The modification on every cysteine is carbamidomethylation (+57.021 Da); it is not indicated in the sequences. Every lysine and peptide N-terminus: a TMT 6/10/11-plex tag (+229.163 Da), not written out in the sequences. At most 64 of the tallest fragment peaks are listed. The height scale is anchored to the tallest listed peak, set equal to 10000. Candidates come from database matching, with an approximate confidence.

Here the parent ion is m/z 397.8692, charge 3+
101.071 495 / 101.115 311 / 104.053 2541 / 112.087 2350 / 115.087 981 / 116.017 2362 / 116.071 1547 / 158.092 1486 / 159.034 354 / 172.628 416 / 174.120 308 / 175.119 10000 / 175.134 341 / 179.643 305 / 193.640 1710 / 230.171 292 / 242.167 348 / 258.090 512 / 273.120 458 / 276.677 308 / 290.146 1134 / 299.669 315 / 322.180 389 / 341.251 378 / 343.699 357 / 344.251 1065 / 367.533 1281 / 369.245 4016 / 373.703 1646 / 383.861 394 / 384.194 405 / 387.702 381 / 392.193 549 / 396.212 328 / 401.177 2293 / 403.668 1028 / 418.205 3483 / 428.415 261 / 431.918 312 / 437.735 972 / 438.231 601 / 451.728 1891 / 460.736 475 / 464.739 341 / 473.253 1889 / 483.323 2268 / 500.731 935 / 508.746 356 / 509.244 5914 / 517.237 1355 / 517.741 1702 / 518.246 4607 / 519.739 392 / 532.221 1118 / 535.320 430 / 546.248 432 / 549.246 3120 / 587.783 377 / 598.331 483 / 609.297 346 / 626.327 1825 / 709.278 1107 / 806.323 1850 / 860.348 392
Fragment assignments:
175.119: y1+
509.244: b6++
418.205: y3+
549.246: y4+
104.053: immonium M
112.087: immonium R-NH3
401.177: y3-NH3+
483.323: b2+
451.728: b5++
806.323: y6+
626.327: b3-NH3+
193.640: b1++
158.092: y1-NH3+
290.146: y2+
532.221: y4-NH3+
709.278: y5+
403.668: y6++
500.731: b6-NH3++
392.193: parent-NH3+++
258.090: PC internal
101.071: immonium Q
273.120: y2-NH3+
322.180: b3++
387.702: b4++
242.167: b2++
230.171: intact tag
Best match: RPCMQDR
Conf.: 0.99
Alternative assignments: none found
PTMs: only the fixed ones; Theoretical neutral mass: 1190.5851 Da; Error: +0.5 ppm; Measured neutral mass: 1190.586 Da; Residues whose order the peaks leave open: none

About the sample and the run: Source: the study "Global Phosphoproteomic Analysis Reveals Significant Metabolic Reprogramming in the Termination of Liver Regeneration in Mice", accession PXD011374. The analysed material came from Mus musculus. Sample conditions: material: liver; extract: phosphopeptides (IMAC enrichment). Enzymatic digestion was performed using trypsin. Instrument: Q Exactive Plus (fragmentation by HCD).